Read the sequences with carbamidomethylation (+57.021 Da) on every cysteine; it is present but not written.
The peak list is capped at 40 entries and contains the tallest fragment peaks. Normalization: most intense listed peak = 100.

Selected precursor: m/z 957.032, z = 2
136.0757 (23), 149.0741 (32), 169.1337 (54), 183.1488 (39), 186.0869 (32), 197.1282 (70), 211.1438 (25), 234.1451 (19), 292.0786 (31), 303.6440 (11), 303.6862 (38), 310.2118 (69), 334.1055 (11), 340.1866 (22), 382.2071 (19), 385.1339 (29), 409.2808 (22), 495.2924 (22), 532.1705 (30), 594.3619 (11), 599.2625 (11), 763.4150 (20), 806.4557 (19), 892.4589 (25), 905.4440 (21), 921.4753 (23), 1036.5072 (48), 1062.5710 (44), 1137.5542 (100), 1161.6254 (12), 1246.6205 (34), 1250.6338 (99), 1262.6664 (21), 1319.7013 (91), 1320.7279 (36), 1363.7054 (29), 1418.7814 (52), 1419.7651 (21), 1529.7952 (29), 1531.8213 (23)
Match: GQPVLVGTVAVETSDLISK (confidence 99%)
PTMs: none
Theoretical neutral mass: 1912.0517 Da
Backbone bonds with an ion: 10 of 18
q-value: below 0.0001
Species: Streptococcus mutans
Precursor neutral mass: 1912.049 Da
Stretches of unproven order: G1-Q2, P3-V4, A10-V11, T13-I17, S18-K19
Explained peaks:
136.0757 23 ?
149.0741 32 ?
169.1337 54 ?
183.1488 39 ?
186.0869 32 b2+
197.1282 70 ?
211.1438 25 ?
234.1451 19 y2+
292.0786 31 ?
303.6440 11 ?
303.6862 38 ?
310.2118 69 PVL internal
334.1055 11 ?
340.1866 22 ?
382.2071 19 b4+
385.1339 29 ?
409.2808 22 PVLV internal
495.2924 22 b5+
532.1705 30 ?
594.3619 11 b6+
599.2625 11 ?
763.4150 20 y7+
806.4557 19 ?
892.4589 25 y8+
905.4440 21 ?
921.4753 23 ?
1036.5072 48 ?
1062.5710 44 y10+
1137.5542 100 ?
1161.6254 12 y11+
1246.6205 34 ?
1250.6338 99 ?
1262.6664 21 y12+
1319.7013 91 y13+
1320.7279 36 b14-H2O+
1363.7054 29 ?
1418.7814 52 y14+
1419.7651 21 ?
1529.7952 29 ?
1531.8213 23 ?

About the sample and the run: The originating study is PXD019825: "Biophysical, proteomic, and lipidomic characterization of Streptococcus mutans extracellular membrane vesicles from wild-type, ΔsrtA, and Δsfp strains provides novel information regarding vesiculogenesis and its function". This one is from Streptococcus mutans serotype C. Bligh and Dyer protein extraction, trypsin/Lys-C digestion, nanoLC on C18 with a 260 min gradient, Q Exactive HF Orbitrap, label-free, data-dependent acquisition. Sample conditions: material: cytoplasmic membrane; medium: Terleckyj defined medium; genotype: wild type. For digestion, trypsin was used. Measurements were performed with Q Exactive HF as the instrument.